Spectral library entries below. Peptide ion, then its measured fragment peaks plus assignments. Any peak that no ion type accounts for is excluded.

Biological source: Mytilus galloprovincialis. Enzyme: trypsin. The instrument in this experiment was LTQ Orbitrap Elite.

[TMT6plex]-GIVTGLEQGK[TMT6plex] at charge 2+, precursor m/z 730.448
(230.170, 100) "cleaved tag"
(259.196, 9) "a1"
(287.192, 48) "b1"
(372.280, 52) "a2"
(376.276, 17) "y1"
(400.275, 50) "b2"
(401.201, 4) "internal TGLE"
(433.297, 27) "y2"
(471.349, 17) "a3"
(499.343, 28) "b3"
(544.329, 4) "y3-NH3"
(561.355, 23) "y3"
(572.397, 5) "a4"
(600.392, 14) "b4"
(657.412, 31) "b5"
(690.398, 17) "y4"
(742.503, 10) "a6"
(770.497, 16) "b6"
(803.485, 5) "y5"
(860.504, 13) "y6"
(899.541, 14) "b7"
(961.550, 21) "y7"
(1060.625, 10) "y8"
(1459.888, 27) "p"
Assignment confidence: 99%

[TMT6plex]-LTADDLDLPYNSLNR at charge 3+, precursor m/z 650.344
(112.087, 8) "imm. R-NH3"
(136.076, 10) "imm. Y"
(158.092, 11) "y1-NH3"
(175.119, 57) "y1"
(230.170, 64) "cleaved tag"
(272.135, 10) "y2-NH3"
(315.259, 12) "a1"
(326.171, 22) "internal DLP"
(343.254, 22) "b1"
(375.166, 9) "internal PYN"
(444.301, 15) "b2"
(489.278, 7) "y4"
(515.337, 13) "b3"
(603.320, 26) "y5"
(630.365, 29) "b4"
(745.393, 100) "b5"
(766.386, 34) "y6"
(858.480, 8) "b6"
(863.437, 75) "y7"
(973.505, 65) "b7"
Assignment confidence: 99%

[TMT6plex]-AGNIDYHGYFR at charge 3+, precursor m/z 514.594
(110.071, 100) "imm. H"
(120.081, 23) "imm. F"
(136.076, 47) "imm. Y"
(158.092, 9) "y1-NH3"
(175.119, 25) "y1"
(193.097, 10) "internal GY-CO"
(195.088, 13) "internal HG"
(221.093, 4) "internal GY"
(230.170, 31) "cleaved tag"
(273.213, 6) "a1"
(301.130, 10) "internal YH"
(301.208, 12) "b1"
(305.161, 18) "y2-NH3"
(322.188, 8) "y2"
(340.169, 4) "y5++"
(358.151, 14) "internal YHG"
(358.229, 21) "b2"
(444.277, 23) "a3"
(468.225, 3) "y3-NH3"
(472.272, 76) "b3"
(485.251, 6) "y3"
(525.246, 4) "y4-NH3"
(542.272, 73) "y4"
(557.361, 15) "a4"
(585.356, 5) "b4"
(662.306, 4) "y5-NH3"
(679.331, 19) "y5"
(700.383, 72) "b5"
(835.451, 6) "a6"
(842.391, 8) "y6"
(863.446, 4) "b6"
(957.425, 10) "y7"
Assignment confidence: 99%

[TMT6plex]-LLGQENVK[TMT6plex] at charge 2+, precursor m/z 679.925
(230.170, 100) "cleaved tag"
(299.171, 2) "internal LGQ"
(315.259, 22) "a1"
(343.254, 33) "b1"
(376.276, 25) "y1"
(428.343, 2) "a2"
(456.339, 11) "b2"
(475.344, 9) "y2"
(513.358, 10) "b3"
(572.361, 3) "y3-NH3"
(589.387, 9) "y3"
(613.423, 4) "a4"
(641.418, 11) "b4"
(718.428, 8) "y4"
(742.466, 4) "a5"
(770.460, 10) "b5"
(846.480, 2) "y5"
(856.508, 3) "a6"
(884.504, 14) "b6"
(903.508, 13) "y6"
(955.579, 3) "a7"
(983.570, 3) "b7"
(1016.595, 11) "y7"
(1358.836, 15) "p"
Assignment confidence: 99%